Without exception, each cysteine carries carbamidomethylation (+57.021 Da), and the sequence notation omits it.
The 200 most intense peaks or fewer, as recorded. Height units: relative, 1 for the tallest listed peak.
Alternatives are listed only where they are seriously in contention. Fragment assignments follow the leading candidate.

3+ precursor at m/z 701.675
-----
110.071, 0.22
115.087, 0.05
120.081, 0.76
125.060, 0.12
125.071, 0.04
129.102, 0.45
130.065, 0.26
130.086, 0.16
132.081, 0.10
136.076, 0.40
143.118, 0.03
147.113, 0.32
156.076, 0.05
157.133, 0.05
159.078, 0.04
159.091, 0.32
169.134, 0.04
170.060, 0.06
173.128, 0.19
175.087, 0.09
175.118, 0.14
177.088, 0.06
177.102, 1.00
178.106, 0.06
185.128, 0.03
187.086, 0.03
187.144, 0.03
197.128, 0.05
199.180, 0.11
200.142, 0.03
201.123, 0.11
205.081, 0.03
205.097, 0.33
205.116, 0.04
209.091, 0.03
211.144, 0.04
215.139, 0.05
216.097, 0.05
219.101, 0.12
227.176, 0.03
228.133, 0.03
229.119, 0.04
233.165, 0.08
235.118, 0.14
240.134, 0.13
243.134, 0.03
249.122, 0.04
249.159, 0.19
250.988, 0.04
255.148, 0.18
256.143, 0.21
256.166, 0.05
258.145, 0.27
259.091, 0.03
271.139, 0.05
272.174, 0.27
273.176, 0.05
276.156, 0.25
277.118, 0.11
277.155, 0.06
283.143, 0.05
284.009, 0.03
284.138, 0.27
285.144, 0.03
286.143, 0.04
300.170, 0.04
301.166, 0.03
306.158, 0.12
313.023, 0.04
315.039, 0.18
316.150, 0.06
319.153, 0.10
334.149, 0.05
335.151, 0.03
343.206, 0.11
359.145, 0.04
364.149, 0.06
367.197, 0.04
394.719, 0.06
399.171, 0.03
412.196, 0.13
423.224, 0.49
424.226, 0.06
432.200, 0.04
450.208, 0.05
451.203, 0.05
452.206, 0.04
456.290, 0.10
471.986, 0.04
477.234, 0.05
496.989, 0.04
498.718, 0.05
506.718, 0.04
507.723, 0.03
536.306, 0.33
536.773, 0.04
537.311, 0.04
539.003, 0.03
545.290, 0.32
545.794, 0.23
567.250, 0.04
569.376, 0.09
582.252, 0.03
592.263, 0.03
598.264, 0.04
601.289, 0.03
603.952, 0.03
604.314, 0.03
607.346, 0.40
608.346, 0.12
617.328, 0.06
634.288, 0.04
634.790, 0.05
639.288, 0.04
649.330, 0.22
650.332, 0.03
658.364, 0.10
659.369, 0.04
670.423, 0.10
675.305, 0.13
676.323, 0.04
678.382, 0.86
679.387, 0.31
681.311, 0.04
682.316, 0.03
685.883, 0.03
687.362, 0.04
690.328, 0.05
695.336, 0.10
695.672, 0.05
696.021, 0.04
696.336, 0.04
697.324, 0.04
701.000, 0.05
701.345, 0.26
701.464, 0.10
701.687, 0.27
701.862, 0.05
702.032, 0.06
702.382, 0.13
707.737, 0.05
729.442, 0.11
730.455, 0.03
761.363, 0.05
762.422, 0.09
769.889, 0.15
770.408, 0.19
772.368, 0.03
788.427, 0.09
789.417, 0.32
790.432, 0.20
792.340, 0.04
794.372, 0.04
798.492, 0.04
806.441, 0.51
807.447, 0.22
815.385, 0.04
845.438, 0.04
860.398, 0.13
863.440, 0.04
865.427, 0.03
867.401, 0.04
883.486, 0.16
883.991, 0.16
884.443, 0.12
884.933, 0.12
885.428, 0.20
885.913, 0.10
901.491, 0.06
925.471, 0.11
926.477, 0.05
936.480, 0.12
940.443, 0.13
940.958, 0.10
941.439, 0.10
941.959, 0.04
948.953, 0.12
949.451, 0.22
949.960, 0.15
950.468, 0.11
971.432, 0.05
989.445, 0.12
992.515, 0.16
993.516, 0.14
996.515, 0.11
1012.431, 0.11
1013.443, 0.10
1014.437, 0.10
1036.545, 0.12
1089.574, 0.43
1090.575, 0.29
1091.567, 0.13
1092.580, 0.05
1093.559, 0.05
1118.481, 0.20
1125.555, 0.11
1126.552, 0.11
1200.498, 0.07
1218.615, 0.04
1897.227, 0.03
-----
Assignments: 147.11: y1, 276.16: y2, 423.22: y3, 536.31: y4, 607.35: y5, 678.38: y6, 806.44: y7, 992.52: y8, 1089.57: y9, 545.29: y9(2+), 769.89: y13(2+), 277.12: b2, 129.10: y1-H2O, 130.09: y1-NH3, 258.15: y2-H2O, 788.43: y7-H2O, 789.42: y7-NH3, 394.72: y7-H2O(2+), 536.77: y9-NH3(2+), 498.72: b8-H2O(2+), 249.12: a2, 256.17: internal AAL, 271.14: internal QAA, 412.20: internal QPW, 450.21: internal PHSQ, 110.07: immonium H, 120.08: immonium F, 159.09: immonium W, 424.23: y3 isotope, 537.31: y4 isotope, 545.79: y9(2+) isotope, 608.35: y5 isotope, 679.39: y6 isotope, 807.45: y7 isotope, 993.52: y8 isotope, 1090.58: y9 isotope
Best candidate: FECKPHSQPWQAALFEK, 99%
Mods: only the fixed ones | Molecular formula: C97H139N25O26S | Monoisotopic mass: 2102.0044 Da | Bond coverage: 11 of 16 | Source protein: Kallikrein-11 (KLK11, Q9UBX7) | Position in protein: 58-74 | Taxon: Homo sapiens | Observed mass: 2102.003 Da

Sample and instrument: Taxon: Homo sapiens. Fragmentation technique: HCD.